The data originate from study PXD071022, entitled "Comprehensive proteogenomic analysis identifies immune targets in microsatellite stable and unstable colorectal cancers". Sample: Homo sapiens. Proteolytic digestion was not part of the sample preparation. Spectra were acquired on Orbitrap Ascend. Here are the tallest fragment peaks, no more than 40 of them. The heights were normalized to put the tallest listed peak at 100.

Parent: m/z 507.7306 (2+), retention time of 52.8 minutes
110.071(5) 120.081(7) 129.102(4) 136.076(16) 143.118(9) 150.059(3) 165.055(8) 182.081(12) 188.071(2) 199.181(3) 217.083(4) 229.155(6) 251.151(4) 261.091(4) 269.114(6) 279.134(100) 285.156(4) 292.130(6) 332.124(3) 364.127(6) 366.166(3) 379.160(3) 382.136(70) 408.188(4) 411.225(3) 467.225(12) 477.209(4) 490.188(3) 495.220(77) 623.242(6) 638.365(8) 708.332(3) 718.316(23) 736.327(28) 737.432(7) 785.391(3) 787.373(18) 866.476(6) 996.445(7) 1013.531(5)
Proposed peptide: DEHIPGSPY
Probability correct: 99%
Theoretical neutral mass: 1013.4454 Da; Precursor error: +1.2 ppm; Bonds covered: 5 of 8; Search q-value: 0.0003; Residues whose order the peaks leave open: D1-H3, P5-G6
Annotation:
imm(H): 110.071
imm(Y): 136.076
y1: 182.081
a2: 217.083
internal-HI: 251.151
y2: 279.134
b3-H2O: 364.127
y3: 366.166
b3: 382.136
b8-H2O 2+: 408.188
a4: 467.225
b4-H2O: 477.209
b4: 495.220
a7: 708.332
b7-H2O: 718.316
b7: 736.327